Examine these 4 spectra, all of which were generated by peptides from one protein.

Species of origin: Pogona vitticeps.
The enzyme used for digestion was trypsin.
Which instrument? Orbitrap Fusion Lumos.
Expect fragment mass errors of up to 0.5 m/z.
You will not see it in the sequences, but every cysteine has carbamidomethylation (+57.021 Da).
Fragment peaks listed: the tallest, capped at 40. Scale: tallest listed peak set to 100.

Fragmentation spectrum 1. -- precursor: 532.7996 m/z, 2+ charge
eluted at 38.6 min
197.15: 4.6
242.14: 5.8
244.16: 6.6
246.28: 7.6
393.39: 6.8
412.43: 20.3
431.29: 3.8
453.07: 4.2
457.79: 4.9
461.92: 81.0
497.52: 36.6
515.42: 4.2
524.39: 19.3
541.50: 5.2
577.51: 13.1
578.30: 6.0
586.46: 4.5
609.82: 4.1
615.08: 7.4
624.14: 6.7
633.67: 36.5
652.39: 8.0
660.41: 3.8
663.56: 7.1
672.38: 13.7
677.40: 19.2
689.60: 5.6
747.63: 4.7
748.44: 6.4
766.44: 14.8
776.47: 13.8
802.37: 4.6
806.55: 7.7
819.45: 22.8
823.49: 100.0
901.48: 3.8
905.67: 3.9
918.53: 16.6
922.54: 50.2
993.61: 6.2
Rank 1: AAVGNKMFVK - 0.99
Assigned peaks: 242.14 b3 | 246.28 y2 | 393.39 y3 | 412.43 y7^2+ | 461.92 y8^2+ | 497.52 y9^2+ | 541.50 b6 | 652.39 y5 | 672.38 b7 | 748.44 y6-H2O | 766.44 y6 | 802.37 b8-NH3 | 806.55 y7-NH3 | 819.45 b8 | 823.49 y7 | 901.48 b9-NH3 | 918.53 b9 | 922.54 y8 | 993.61 y9

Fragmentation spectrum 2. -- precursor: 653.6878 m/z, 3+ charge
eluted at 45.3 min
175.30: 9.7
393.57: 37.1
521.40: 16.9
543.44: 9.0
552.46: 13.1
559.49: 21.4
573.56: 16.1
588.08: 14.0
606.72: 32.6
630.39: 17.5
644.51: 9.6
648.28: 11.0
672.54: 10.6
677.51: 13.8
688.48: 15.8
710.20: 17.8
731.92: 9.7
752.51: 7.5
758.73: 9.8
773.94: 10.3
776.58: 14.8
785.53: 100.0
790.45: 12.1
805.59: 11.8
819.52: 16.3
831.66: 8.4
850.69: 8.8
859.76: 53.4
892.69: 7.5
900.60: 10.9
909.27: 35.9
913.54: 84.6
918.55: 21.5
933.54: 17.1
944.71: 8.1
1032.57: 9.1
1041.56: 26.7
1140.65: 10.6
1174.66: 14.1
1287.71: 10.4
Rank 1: AAVGNKMFVKGAPEGVIDR - 0.99
Assigned peaks: 175.30 y1 | 393.57 y7^2+ | 521.40 y10^2+ | 543.44 b11-H2O^2+ | 552.46 b11^2+ | 559.49 y5 | 573.56 y16^3+ | 588.08 b12^2+ | 606.72 y17^3+ | 630.39 y18^3+ | 644.51 y12^2+ | 672.54 b7 | 688.48 y6 | 710.20 y13^2+ | 773.94 y14^2+ | 785.53 y7 | 819.52 b8 | 850.69 y16-H2O^2+ | 859.76 y16^2+ | 909.27 y17^2+ | 913.54 y9 | 918.55 b9 | 944.71 y18^2+ | 1041.56 y10 | 1140.65 y11 | 1174.66 b12 | 1287.71 y12

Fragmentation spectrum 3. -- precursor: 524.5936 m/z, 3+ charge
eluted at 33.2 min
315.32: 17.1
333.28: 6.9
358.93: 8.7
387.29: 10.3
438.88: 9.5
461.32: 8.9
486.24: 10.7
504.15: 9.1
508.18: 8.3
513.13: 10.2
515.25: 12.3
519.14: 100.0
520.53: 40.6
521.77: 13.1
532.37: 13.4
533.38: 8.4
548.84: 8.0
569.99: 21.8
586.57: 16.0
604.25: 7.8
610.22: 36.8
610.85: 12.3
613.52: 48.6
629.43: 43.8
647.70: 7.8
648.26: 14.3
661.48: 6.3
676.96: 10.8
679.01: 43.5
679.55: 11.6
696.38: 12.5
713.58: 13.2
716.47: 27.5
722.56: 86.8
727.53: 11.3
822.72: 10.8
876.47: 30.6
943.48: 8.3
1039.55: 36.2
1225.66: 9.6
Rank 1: KSMSVYCSPAKASR - 0.99
Assigned peaks: 333.28 y3 | 358.93 y7^2+ | 438.88 y8^2+ | 461.32 y4 | 515.25 b5-H2O or y5-NH3 | 520.53 y9^2+ | 532.37 y5 | 569.99 y10^2+ | 604.25 y11-H2O^2+ | 613.52 y11^2+ | 629.43 y6 | 679.01 y12^2+ | 696.38 b6 | 713.58 y13-H2O^2+ | 716.47 y7 | 722.56 y13^2+ | 876.47 y8 | 943.48 b8 | 1039.55 y9 | 1225.66 y11

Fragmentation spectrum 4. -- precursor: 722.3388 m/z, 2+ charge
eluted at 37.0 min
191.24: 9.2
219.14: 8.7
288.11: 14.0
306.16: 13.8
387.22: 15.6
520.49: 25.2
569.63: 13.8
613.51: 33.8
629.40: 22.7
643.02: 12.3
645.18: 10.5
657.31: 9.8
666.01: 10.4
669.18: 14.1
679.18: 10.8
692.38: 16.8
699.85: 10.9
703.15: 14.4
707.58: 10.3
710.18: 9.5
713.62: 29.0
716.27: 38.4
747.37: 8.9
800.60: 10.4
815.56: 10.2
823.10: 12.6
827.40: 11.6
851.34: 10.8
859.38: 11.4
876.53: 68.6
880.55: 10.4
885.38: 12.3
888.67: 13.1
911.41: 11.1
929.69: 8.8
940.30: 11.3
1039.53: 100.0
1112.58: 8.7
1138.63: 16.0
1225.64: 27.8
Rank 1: SMSVYCSPAKASR - 0.99
Assigned peaks: 191.24 a2 | 219.14 b2 | 288.11 b3-H2O | 306.16 b3 | 387.22 b4-H2O | 520.49 y9^2+ | 613.51 y11^2+ | 629.40 y6 | 713.62 prec-H2O^2+ | 716.27 y7 | 876.53 y8 | 1039.53 y9 | 1138.63 y10 | 1225.64 y11

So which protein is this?
Calcium-transporting ATPase (ATP2A1, A0ABM5GSL3).

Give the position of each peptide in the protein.
KSMSVYCSPAKASR (492-505), SMSVYCSPAKASR (493-505), AAVGNKMFVK (506-515), AAVGNKMFVKGAPEGVIDR (506-524).

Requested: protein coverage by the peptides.
That is 33 of 1002 residues, so 3%.